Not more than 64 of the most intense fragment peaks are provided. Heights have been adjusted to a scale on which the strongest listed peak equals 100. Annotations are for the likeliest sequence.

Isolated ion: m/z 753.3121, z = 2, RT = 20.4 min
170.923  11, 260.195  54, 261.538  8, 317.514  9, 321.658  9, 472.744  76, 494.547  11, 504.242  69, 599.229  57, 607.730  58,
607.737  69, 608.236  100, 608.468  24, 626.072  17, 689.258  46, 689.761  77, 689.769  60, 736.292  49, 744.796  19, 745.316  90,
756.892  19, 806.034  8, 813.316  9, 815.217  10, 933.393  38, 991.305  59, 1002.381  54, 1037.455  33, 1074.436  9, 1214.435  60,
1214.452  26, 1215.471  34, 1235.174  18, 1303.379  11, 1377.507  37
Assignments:
mz,ion
260.195,y2 +IK
1214.452,y8
607.730,y8++
1377.507,y9 +Y
689.258,y9++
504.242,b4
744.796,precursor-NH3++
Interpretation: KYPDY(+79.97)Y(+79.97)QQIK
ID confidence: 90%
Modifications: phosphorylation on Y5 and phosphorylation on Y6 | Elemental formula: C64H94N14O24P2 | Theoretical neutral mass: 1504.6041 Da | Share of listed intensity explained: 23% | Backbone bonds with an ion: 4 of 9 | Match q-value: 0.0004 | Source protein: Protein polybromo-1 (PBRM1, Q86U86) | Location: 416-425 | Protein's organism: Homo sapiens | Stretches of unproven order: P3-D4, Y5-Q8, I9-K10

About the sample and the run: The sample material stems from Homo sapiens. HEK293T cells expressing GFP-fused SRC kinase domain variants were compared with GFP-only control cells. Phosphopeptides were enriched and analysed by phosphoproteomics to study the effects of the variants. Experimental condition: strain: HEK293T; material: cell lysate; extract: TiO2 phosphopeptide enrichment. The protease used was trypsin.